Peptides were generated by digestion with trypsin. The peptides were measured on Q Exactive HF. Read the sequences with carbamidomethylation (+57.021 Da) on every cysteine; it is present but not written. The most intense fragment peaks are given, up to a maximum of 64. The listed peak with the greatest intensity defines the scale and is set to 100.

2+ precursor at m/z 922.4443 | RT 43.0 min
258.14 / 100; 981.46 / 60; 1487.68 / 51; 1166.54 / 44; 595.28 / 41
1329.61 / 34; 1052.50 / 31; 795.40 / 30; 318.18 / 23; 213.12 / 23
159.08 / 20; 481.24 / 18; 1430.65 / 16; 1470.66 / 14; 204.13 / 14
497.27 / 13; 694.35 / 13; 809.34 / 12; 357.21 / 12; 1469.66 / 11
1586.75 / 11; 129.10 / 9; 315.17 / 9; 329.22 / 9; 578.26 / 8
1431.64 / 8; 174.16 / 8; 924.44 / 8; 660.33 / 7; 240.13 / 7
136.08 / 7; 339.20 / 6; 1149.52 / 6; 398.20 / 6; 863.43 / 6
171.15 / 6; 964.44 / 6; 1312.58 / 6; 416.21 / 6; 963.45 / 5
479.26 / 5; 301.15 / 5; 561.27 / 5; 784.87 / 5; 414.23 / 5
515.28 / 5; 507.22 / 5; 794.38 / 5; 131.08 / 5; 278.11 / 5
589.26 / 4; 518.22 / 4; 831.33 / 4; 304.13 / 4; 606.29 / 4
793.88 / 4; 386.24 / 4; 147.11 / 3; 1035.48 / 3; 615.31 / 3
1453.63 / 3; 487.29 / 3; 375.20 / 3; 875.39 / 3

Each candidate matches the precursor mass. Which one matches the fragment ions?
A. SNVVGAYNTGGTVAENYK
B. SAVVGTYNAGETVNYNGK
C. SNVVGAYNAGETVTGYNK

Answer B: SAVVGTYNAGETVNYNGK. Count of matched b and y ions: 3 for A, 22 for B and 3 for C.

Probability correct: 99%
Fragment annotation:
- 258.14: b3
- 981.46: y9
- 1487.68: y14
- 1166.54: y11
- 595.28: y5
- 1329.61: y12
- 1052.50: y10
- 795.40: y7
- 318.18: y3
- 159.08: b2
- 481.24: y4
- 1430.65: y13
- 1470.66: y14-H2O 13C
- 204.13: y2
- 497.27: b6-H2O
- 694.35: y6
- 357.21: b4
- 1469.66: y14-H2O
- 1586.75: y15
- 129.10: y1-H2O
- 315.17: internal TVN
- 329.22: a4
- 578.26: y5-NH3
- 924.44: y8
- 660.33: b7-H2O
- 240.13: b3-H2O
- 136.08: immonium Y
- 339.20: b4-H2O
- 1149.52: y11-NH3
- 863.43: b9
- 964.44: y9-NH3
- 1312.58: y12-NH3
- 963.45: y9-H2O
- 301.15: y3-NH3
- 784.87: y15-H2O^2+
- 414.23: b5
- 515.28: b6
- 794.38: y15^2+ 13C
- 131.08: a2
- 278.11: internal YN
- 793.88: y15^2+
- 386.24: a5
- 147.11: y1
- 1035.48: y10-NH3
- 487.29: a6